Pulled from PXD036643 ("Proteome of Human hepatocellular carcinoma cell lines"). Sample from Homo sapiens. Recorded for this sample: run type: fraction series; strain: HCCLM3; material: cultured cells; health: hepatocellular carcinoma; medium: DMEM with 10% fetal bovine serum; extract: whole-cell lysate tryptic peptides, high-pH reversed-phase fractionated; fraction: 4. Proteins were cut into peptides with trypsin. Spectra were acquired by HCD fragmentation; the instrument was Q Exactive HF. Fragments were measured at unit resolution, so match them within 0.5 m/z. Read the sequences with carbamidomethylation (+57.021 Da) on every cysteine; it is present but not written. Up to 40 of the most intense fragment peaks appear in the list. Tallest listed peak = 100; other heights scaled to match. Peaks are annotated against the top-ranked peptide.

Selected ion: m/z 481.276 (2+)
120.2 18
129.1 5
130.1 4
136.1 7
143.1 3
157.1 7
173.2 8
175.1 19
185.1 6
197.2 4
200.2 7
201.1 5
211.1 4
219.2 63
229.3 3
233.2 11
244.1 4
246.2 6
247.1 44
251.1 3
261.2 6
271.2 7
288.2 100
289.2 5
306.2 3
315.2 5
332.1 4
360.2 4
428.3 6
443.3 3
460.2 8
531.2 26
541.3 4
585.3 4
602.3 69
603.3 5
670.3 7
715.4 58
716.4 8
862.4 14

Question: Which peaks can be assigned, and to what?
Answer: 175.1 (y1); 288.2 (y2); 460.2 (y4); 531.2 (y5); 602.3 (y6); 715.4 (y7); 862.4 (y8); 247.1 (b2); 360.2 (b3); 157.1 (y1-H2O); 271.2 (y2-NH3); 443.3 (y4-NH3); 585.3 (y6-NH3); 229.3 (b2-H2O); 541.3 (b6-H2O); 219.2 (a2); 332.1 (a3); 120.2 (Imm-F); 603.3 (y6 M+1); 716.4 (y7 M+1)

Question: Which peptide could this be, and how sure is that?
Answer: VFIAAGDIR (prob. 99%)

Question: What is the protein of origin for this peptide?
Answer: Phosphatidylinositol 4-kinase beta (PI4KB, Q9UBF8), residues 499 to 507.

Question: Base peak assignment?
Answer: m/z 288.2: y2, the last 2 residues (IR), charge 1+.

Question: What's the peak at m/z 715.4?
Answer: m/z 715.4 is assigned as y7, that is, the last 7 residues (IAAGDIR), charge 1+.